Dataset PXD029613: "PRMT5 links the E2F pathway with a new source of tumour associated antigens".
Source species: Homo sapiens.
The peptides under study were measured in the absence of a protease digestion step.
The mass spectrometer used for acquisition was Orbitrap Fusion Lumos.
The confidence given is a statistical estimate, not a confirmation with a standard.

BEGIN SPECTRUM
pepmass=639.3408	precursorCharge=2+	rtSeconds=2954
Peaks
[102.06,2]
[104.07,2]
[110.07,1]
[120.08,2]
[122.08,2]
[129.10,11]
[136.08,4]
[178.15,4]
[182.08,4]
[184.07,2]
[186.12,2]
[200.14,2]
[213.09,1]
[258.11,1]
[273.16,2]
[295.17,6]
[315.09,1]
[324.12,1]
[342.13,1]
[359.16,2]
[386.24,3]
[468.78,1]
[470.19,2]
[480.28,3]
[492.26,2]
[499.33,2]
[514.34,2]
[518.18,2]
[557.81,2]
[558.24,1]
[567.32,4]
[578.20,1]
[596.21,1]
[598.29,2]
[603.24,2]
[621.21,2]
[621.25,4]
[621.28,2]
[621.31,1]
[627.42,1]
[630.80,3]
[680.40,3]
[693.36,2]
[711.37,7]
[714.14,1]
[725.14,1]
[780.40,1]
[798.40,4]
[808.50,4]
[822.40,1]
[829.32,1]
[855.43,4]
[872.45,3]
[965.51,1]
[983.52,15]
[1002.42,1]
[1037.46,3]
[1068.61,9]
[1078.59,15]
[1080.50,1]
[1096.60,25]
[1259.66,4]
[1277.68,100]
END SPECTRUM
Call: (-17.03)-QTEQKLSGKLY
Conf.: 0.99
Mods: cyclisation to pyroglutamate on the N-terminus
Chemical formula: C57H92N14O19
Explained intensity: 76%
Bond coverage: 9 of 10
Organism: Homo sapiens
Observed mass: 1276.667 Da
Fragment annotation: 182.08 [y(1) +Y], 295.17 [y(2) +L], 480.28 [y(4) +GK], 567.32 [y(5) +S], 680.40 [y(6) +L], 808.50 [y(7) +K], 468.78 [y(8)^2 +Q], 213.09 [b(2) +(-17.03)-QT], 342.13 [b(3) +E], 470.19 [b(4) +Q], 598.29 [b(5) +K], 711.37 [b(6) +L], 798.40 [b(7) +S], 855.43 [b(8) +G], 983.52 [b(9) +K], 492.26 [b(9)^2], 1096.60 [b(10) +L], 324.12 [b(3)-H2O], 693.36 [b(6)-H2O], 780.40 [b(7)-H2O], 965.51 [b(9)-H2O], 1078.59 [b(10)-H2O], 1068.61 [a(10)], 1277.68 [prec], 273.16 [internal-SGK], 359.16 [internal-TEQ], 386.24 [internal-KLSG], 102.06 [imm(E)], 136.08 [imm(Y)]